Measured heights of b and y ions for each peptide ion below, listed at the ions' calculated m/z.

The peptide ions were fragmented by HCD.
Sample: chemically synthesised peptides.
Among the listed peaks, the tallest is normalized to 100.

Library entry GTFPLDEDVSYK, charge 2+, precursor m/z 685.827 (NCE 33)
147.113	16	y1
159.076	5	b2
310.176	18	y2
397.208	31	y3
403.198	2	b4
496.277	28	y4
533.259	90	y9^2+
606.793	11	y10^2+
611.304	13	y5
740.346	22	y6
855.373	75	y7
968.457	56	y8
1065.510	100	y9
1212.578	5	y10

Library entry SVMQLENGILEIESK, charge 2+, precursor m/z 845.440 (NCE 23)
147.113	7	y1
187.108	19	b2
234.145	32	y2
318.148	14	b3
363.187	59	y3
446.207	33	b4
476.271	47	y4
559.291	33	b5
605.314	34	y5
622.840	1	y11^2+
686.870	34	y12^2+
688.333	20	b6
718.398	47	y6
752.390	100	y13^2+
801.924	1	y14^2+
802.376	10	b7
831.482	11	y7
859.398	7	b8
888.504	34	y8
972.482	18	b9
1002.547	49	y9
1085.566	11	b10
1131.589	80	y10
1214.609	17	b11
1244.673	58	y11
1327.693	12	b12
1372.732	18	y12
1456.735	6	b13
1503.772	8	y13
1543.767	1	b14

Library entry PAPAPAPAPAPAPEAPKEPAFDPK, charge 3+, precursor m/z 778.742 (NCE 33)
147.113	12	y1
169.097	77	b2
180.100	2	y3^2+
244.166	100	y2
266.150	39	b3
337.187	87	b4
359.193	3	y3
434.240	5	b5
505.277	24	b6
550.293	4	y10^2+
663.340	9	y12^2+
673.367	17	b8
674.351	19	y6
698.859	3	y13^2+
747.385	27	y14^2+
803.393	6	y7
831.430	30	y16^2+
841.457	12	b10
866.949	4	y17^2+
915.475	21	y18^2+
950.994	5	y19^2+
988.517	4	b21^2+
999.520	11	y20^2+
1009.547	5	b12
1028.541	13	y9
1325.674	11	y12
1493.763	8	y14
1661.853	3	y16

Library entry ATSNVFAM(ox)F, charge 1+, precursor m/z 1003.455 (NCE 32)
166.086	2	y1
173.092	30	b2
260.124	3	b3
313.122	100	y2
374.167	47	b4
384.159	33	y3
473.235	90	b5
531.227	21	y4
620.304	22	b6
630.296	4	y5
691.341	16	b7
838.376	2	b8

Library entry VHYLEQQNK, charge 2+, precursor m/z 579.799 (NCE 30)
147.113	12	y1
237.135	84	b2
261.156	8	y2
389.214	2	y3
400.198	27	b3
513.282	4	b4
517.273	9	y4
530.265	65	y8^2+
642.325	3	b5
646.315	10	y5
759.400	26	y6
922.463	100	y7
1012.485	3	b8

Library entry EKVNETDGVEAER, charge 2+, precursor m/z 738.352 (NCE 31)
175.119	18	y1
258.145	28	b2
357.213	66	b3
375.199	18	y3
504.241	19	y4
660.331	65	y6
673.831	24	y12^2+
775.358	33	y7
816.373	19	b7
876.406	61	y8
1005.448	33	y9
1119.491	100	y10
1218.560	84	y11

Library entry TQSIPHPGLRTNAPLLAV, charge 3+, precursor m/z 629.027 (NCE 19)
118.086	14	y1
189.123	35	y2
230.114	15	b2
302.207	5	y3
430.230	1	b4
512.344	2	y5
664.341	2	b6
687.368	6	b13^2+
728.425	4	y14^2+
761.394	2	b7
784.967	2	y15^2+
792.436	46	b15^2+
828.483	31	y16^2+
848.978	100	b16^2+
884.497	66	b17^2+

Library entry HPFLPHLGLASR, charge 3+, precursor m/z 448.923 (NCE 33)
175.119	10	y1
235.119	43	b2
252.150	1	y5^2+
262.151	3	y2
296.666	6	b5^2+
308.692	1	y6^2+
333.188	10	y3
365.195	16	b6^2+
377.222	24	y7^2+
382.187	2	b3
421.737	1	b7^2+
425.748	31	y8^2+
446.272	10	y4
450.248	4	b8^2+
482.290	5	y9^2+
495.271	26	b4
503.294	100	y5
555.825	3	y10^2+
592.324	29	b5
604.351	9	y11^2+
616.378	65	y6
729.383	4	b6
753.437	15	y7
850.489	66	y8
963.573	6	y9
1110.642	2	y10

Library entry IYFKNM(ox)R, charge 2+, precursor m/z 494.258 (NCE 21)
175.119	2	y1
277.155	58	b2
282.650	2	y4^2+
322.154	2	y2
356.184	84	y5^2+
424.223	10	b3
436.197	26	y3
437.716	89	y6^2+
552.318	3	b4
564.292	33	y4
666.361	1	b5
711.361	100	y5
813.396	2	b6
874.424	10	y6

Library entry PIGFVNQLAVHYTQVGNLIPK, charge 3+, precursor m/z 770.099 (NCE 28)
147.113	15	y1
211.144	33	b2
244.166	100	y2
268.166	18	b3
357.250	9	y3
415.234	9	b4
514.302	8	b5
588.830	13	b11^2+
628.345	3	b6
635.351	12	y11^2+
641.398	4	y6
670.362	3	b12^2+
684.885	4	y12^2+
720.885	9	b13^2+
784.915	4	b14^2+
834.449	10	b15^2+
897.997	17	y16^2+
940.525	4	b9
947.531	17	y17^2+
969.573	14	y9
976.523	26	b18^2+
1033.065	4	b19^2+
1039.594	8	b10
1049.576	70	y19^2+
1106.118	12	y20^2+
1132.636	15	y10
1269.695	8	y11